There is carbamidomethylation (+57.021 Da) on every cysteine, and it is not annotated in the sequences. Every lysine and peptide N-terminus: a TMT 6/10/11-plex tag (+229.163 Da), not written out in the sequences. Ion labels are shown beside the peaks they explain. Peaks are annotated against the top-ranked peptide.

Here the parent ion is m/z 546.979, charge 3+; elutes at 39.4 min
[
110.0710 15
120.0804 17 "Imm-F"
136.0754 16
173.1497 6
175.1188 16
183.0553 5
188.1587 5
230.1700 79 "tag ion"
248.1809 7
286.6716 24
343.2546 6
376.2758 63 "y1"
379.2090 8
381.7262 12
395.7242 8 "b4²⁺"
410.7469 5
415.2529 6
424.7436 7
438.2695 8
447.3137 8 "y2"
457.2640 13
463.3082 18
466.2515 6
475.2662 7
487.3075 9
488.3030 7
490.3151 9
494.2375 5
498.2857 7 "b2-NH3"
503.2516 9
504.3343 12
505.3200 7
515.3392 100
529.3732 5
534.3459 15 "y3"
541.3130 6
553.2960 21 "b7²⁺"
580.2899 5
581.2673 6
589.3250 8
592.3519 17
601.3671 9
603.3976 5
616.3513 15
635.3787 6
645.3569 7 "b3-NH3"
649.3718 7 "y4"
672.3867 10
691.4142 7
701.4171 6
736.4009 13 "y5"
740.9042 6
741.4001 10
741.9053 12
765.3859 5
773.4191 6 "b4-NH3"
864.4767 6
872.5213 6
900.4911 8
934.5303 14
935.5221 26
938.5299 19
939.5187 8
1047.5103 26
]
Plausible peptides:
1. REFQLSDSAK, very strong, 99%
Elemental formula: C66[13C]8H121N17[15N]2O22
Explained intensity: 29%
Backbone bonds with an ion: 6 of 9
From protein: Guanine nucleotide-binding protein subunit alpha-11 (Gna11, P21278)
Taxon: Mus musculus
Residues whose order the peaks leave open: R1-Q4

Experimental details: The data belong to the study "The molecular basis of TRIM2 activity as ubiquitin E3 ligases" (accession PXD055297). Organisms in this study: Homo sapiens and Mus musculus. The study identifies ubiquitination substrates of the E3 ligase TRIM2 with ubiquitin-specific proximity labelling and TMT proteomics in transfected HEK293-T cells, maps TMEM106B ubiquitination sites and interactors, and profiles the full proteome of wild type versus TRIM2/TRIM3 double knockout mouse stem cell-derived neurons. The sample: method: TMT isobaric labelling, high pH reversed-phase fractionation, nanoLC-MS/MS DDA; fraction: fraction 11. Cleaved with trypsin. MS/MS fragmentation: HCD.